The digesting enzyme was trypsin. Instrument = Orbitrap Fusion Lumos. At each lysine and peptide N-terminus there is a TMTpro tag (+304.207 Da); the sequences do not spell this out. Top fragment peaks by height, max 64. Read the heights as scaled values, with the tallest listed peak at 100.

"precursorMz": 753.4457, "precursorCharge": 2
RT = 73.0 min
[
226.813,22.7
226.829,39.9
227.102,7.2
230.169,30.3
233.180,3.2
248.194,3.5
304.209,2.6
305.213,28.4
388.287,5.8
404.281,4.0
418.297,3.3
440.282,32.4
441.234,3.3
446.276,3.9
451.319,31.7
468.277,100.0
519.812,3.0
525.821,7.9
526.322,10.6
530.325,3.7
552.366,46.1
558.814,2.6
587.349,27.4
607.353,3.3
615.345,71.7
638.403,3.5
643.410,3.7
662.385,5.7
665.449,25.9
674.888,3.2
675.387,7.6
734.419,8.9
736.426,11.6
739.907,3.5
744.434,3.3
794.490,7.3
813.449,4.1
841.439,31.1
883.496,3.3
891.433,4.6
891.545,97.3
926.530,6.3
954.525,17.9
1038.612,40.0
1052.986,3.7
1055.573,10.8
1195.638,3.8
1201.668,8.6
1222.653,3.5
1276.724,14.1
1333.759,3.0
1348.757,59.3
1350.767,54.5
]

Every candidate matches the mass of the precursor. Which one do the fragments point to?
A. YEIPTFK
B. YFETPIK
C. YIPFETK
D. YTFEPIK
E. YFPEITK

Candidate E: YFPEITK.

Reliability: 99%
Identified fragments: 227.102 [int(PE)] | 305.213 [whole tag] | 440.282 [a1] | 441.234 [int(PEIT)] | 446.276 [y5^2] | 451.319 [y1] | 468.277 [b1] | 519.812 [y6^2] | 552.366 [y2] | 587.349 [a2] | 615.345 [b2] | 665.449 [y3] | 744.434 [precursor-H2O^2] | 794.490 [y4] | 813.449 [a4] | 841.439 [b4] | 891.545 [y5] | 926.530 [a5] | 954.525 [b5] | 1038.612 [y6] | 1055.573 [b6]